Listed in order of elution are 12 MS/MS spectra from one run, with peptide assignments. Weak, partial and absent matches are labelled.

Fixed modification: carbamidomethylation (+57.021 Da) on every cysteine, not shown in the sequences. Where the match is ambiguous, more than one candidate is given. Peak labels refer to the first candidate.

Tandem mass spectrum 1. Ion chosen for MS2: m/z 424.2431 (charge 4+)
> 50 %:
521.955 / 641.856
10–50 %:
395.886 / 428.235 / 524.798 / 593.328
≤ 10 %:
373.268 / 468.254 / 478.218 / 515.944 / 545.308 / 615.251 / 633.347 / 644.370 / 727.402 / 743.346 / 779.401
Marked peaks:
* 395.886 = y9 3+
* 428.235 = y10 3+
* 468.254 = y7 2+
* 524.798 = y8 2+
* 593.328 = y9 2+
* 633.347 = y10-NH3 2+
* 641.856 = y10 2+
* 779.401 = y6
Putative IDs:
#1 IQGIPHLRPSEYKR - 90%
Explained intensity: 70%
Bond coverage: 5 of 13
Residues whose order the peaks leave open: I1-I4, P9-R14

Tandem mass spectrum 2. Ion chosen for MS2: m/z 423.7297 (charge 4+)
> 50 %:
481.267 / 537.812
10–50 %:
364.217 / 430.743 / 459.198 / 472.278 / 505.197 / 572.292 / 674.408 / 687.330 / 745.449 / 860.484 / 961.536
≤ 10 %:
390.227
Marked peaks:
* 430.743 = y7 2+
* 472.278 = y4-NH3
* 481.267 = y8 2+
* 505.197 = b6
* 537.812 = y9 2+
* 745.449 = y6
* 860.484 = y7
* 961.536 = y8
Putative IDs:
#1 AGGFGDILTDQKVDKK - 90%
Explained intensity: 75%
Bond coverage: 5 of 15
From protein: 6-phosphogluconate dehydrogenase, decarboxylating 2 (PGD2, Q9FWA3)
Residues whose order the peaks leave open: A1-D6, Q11-K16

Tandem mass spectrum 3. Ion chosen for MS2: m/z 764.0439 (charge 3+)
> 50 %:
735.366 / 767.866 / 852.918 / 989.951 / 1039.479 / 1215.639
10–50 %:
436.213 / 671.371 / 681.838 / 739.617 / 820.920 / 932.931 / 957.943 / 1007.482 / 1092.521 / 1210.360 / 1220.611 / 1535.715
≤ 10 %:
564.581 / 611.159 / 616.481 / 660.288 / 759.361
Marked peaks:
* 671.371 = y7-CH4SO
* 681.838 = y13 2+
* 735.366 = y7
* 759.361 = y15-NH3 2+
* 767.866 = y15 2+
* 820.920 = y17-CH4SO 2+
* 852.918 = y17 2+
* 932.931 = y18 2+
* 989.951 = y19 2+
* 1007.482 = y20-CH4SO 2+
* 1039.479 = y20 2+
* 1092.521 = y10
* 1220.611 = y11
Putative IDs:
#1 IVVNCGIGDAAQNDKGLEAAM[+15.9949]K - 90%
Explained intensity: 75%
Bond coverage: 9 of 21
From protein: Large ribosomal subunit protein uL5c (RPL5, O04603)
Residues whose order the peaks leave open: I1-V2, G6-I7, G8-D9, N13-K15, G16-K22

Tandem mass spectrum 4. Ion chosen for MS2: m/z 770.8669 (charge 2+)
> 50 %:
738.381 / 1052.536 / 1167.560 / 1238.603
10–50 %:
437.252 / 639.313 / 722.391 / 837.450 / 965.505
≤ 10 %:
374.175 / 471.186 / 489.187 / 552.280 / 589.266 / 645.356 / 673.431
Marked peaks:
* 437.252 = y3
* 471.186 = b6-H2O
* 489.187 = b6
* 552.280 = y4
* 639.313 = y5
* 738.381 = y6
* 837.450 = y7
* 965.505 = y8
* 1052.536 = y9
* 1167.560 = y10
* 1238.603 = y11
Putative IDs:
#1 SGSAADSQVVSDYVR - 99%
Explained intensity: 93%
Bond coverage: 9 of 14
Residues whose order the peaks leave open: S1-A4, Y13-R15

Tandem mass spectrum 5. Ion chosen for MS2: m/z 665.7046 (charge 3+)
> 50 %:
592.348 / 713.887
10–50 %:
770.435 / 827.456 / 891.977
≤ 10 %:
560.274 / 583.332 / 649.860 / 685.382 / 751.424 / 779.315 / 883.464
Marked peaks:
* 592.348 = y10 2+
* 649.860 = y11 2+
* 685.382 = y12 2+
* 713.887 = y13 2+
* 770.435 = y14 2+
* 827.456 = y15 2+
* 883.464 = y16-NH3 2+
* 891.977 = y16 2+
Putative IDs:
#1 VLENLGADPSNIRTQVIR - 90%
Explained intensity: 95%
Bond coverage: 7 of 17
Residues whose order the peaks leave open: V1-L2, P9-R18

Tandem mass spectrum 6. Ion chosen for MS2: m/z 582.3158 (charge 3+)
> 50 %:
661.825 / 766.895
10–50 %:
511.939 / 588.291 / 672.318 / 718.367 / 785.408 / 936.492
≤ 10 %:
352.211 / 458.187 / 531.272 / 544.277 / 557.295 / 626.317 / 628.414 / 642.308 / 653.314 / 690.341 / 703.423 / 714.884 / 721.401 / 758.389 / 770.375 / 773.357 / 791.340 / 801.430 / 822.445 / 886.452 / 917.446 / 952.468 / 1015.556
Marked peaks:
* 352.211 = y6 2+
* 531.272 = y9 2+
* 588.291 = y10 2+
* 653.314 = y11-NH3 2+
* 661.825 = y11 2+
* 703.423 = y6
* 718.367 = y12 2+
* 758.389 = y13-NH3 2+
* 766.895 = y13 2+
* 801.430 = y7-NH3
Putative IDs:
#1 VIPIFNENDAISTRR - 90%
Explained intensity: 62%
Bond coverage: 6 of 14
Residues whose order the peaks leave open: V1-I2, E7-D9, A10-R15

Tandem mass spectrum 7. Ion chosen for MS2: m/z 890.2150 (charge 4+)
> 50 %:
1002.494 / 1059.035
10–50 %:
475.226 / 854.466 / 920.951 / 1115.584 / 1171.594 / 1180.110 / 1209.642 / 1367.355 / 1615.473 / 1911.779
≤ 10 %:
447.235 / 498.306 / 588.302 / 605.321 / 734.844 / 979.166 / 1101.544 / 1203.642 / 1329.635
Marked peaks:
* 475.226 = b4
* 588.302 = b5
* 605.321 = y5
* 920.951 = y15 2+
* 1002.494 = b9
* 1059.035 = y17 2+
* 1101.544 = b10
* 1115.584 = y18 2+
* 1209.642 = y10
Putative IDs:
#1 [-17.0265]-QTYVLDKNGVVQLIYNNQFQPEKHIDETLK - 90%
Explained intensity: 68%
Bond coverage: 9 of 29
Residues whose order the peaks leave open: Q1-V4, D6-G9, V11-Q12, I14-Y15, N16-Q20, P21-I25, D26-K30

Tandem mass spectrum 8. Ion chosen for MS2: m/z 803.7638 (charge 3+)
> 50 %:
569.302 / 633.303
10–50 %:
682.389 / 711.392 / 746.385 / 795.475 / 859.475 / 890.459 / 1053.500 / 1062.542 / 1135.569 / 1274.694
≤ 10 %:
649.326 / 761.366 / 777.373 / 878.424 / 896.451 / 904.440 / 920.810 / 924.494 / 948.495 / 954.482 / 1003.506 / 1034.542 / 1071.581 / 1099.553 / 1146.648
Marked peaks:
* 569.302 = y5-CH4SO
* 633.303 = y5
* 682.389 = y6-CH4SO
* 711.392 = b12 2+
* 746.385 = y6
* 795.475 = y7-CH4SO
* 859.475 = y7
* 1071.581 = y9-CH4SO
* 1135.569 = y9
* 1146.648 = b10
* 1274.694 = b11
Putative IDs:
#1 VLATLYEKDLQFELIPVDM[+15.9949]R - 90%
Explained intensity: 70%
Bond coverage: 6 of 19
Residues whose order the peaks leave open: V1-L10, P16-R20

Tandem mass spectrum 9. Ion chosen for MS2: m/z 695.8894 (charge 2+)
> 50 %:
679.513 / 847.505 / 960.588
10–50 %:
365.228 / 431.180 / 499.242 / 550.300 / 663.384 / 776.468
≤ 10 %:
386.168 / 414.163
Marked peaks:
* 414.163 = b5-NH3
* 550.300 = y5
* 663.384 = y6
* 776.468 = y7
* 847.505 = y8
* 960.588 = y9
Putative IDs:
#1 GTSNALALINAFAK - 90%
Explained intensity: 72%
Bond coverage: 5 of 13
Residues whose order the peaks leave open: G1-A5, N10-K14

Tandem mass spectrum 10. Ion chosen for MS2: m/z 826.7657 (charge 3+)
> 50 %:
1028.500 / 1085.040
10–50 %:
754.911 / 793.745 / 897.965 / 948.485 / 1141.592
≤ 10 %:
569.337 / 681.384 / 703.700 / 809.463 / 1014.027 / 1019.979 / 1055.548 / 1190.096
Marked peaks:
* 681.384 = y12 2+
* 754.911 = y13 2+
* 793.745 = y21 3+
* 809.463 = y7-NH3
* 897.965 = y16 2+
* 948.485 = y17 2+
* 1019.979 = y18-NH3 2+
* 1028.500 = y18 2+
* 1085.040 = y19 2+
* 1141.592 = y20 2+
* 1190.096 = y21 2+
Putative IDs:
#1 VPIICTGNDFSTLYAPLIRDGR - 90%
Explained intensity: 95%
Bond coverage: 8 of 21
Residues whose order the peaks leave open: G7-D9, S11-R22

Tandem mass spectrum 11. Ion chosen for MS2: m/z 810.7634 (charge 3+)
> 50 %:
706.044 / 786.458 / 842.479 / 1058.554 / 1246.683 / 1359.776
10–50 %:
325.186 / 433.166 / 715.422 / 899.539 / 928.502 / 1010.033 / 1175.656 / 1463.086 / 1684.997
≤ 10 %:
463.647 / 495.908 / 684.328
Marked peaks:
* 325.186 = int PNI
* 706.044 = y19 3+
* 715.422 = y6
* 786.458 = y7
* 842.479 = y15 2+
* 899.539 = y8
* 928.502 = y17 2+
* 1010.033 = y18 2+
* 1058.554 = y19 2+
* 1175.656 = y10
* 1246.683 = y11
* 1359.776 = y12
Putative IDs:
#1 ISNPYGDPNILAEFIAGQLKNR - 90%
Explained intensity: 86%
Bond coverage: 10 of 21
From protein: Small ribosomal subunit protein uS3c (rps3, P56798)
Residues whose order the peaks leave open: I1-N3, G6-D7, P8-I10, E13-F14, G17-R22

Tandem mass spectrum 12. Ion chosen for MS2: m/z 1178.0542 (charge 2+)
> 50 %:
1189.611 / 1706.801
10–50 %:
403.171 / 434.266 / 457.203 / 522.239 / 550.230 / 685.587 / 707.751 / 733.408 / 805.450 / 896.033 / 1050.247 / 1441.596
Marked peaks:
* 434.266 = y4
* 522.239 = a5
* 550.230 = b5
* 733.408 = y7
* 1189.611 = y12
* 1706.801 = y17
Putative IDs:
#1 [-17.0265]-QFSGFVSDDSIGEQAAALDSSLK - 60%

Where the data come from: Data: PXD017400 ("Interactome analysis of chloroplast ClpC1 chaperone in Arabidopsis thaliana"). Sample: Arabidopsis thaliana. In vivo substrate trapping of the chloroplast chaperone CLPC1 in Arabidopsis thaliana. Rosette leaf extracts from plants expressing STREPII-tagged CLPC1 wild type or a Walker B trap mutant were affinity purified and analysed by gel-slice LC-MS/MS to find enriched interactors. Sample conditions: material: rosette leaf, StrepTactin affinity eluate. Protease used: trypsin. MS/MS acquired on Q Exactive.